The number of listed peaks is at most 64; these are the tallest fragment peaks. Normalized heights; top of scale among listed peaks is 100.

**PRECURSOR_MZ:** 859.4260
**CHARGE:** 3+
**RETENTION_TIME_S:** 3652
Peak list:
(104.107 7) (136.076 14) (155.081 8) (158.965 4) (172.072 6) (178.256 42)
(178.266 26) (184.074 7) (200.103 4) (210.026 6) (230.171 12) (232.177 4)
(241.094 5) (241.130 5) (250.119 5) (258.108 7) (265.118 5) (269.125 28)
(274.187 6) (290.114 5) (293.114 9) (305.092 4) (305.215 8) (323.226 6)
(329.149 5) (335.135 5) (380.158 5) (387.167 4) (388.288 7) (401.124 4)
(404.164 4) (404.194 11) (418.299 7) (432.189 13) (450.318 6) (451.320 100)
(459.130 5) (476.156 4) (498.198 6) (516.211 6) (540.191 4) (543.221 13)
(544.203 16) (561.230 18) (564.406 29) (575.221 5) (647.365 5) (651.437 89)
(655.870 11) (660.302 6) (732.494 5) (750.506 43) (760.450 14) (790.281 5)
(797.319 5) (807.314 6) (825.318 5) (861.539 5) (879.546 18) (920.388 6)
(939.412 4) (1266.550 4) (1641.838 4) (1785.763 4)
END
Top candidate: NGSC(cam)GVSYIAQEPGNYEVSIK(tmtpro) [secure]
Mods: carbamidomethylation on C4 and a TMTpro tag on K21
Elemental formula: C105[13C]7H175N27[15N]2O38S
Precursor error: +0.5 ppm
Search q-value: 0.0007
Source protein: Filamin-B (Flnb, Q80X90)
Position in protein: 2245-2265
Species: Mus musculus
Observed mass: 2575.256 Da
Assignments: y1+ at 451.320; y2+ at 564.406; y3+ at 651.437; y4+ at 750.506; y5+ at 879.546; y9++ at 655.870; b2+ at 172.072; b5+ at 476.156; b6+ at 575.221; b8+ at 825.318; b12+ at 1266.550; y2-NH3++ at 274.187; y4-H2O+ at 732.494; y5-H2O+ at 861.539; y9-NH3++ at 647.365; b3-H2O+ at 241.094; b4-H2O+ at 401.124; b5-NH3+ at 459.130; b8-H2O+ at 807.314; b9-H2O+ at 920.388; PG internal at 155.081; AQ internal at 200.103; QE internal at 258.108; YE-CO internal at 265.118; PGN internal at 269.125; YE internal at 293.114; GSC(cam) internal at 305.092; GNY internal at 335.135; PGNY internal at 432.189; PGNYE internal at 561.230; PGNYEV internal at 660.302; Imm-Y at 136.076; tag ion at 305.215

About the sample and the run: The sample material stems from Mus musculus. Experimental condition: material: heart. Proteins were digested with trypsin. Precursors were fragmented using HCD; instrument: Orbitrap Fusion Lumos.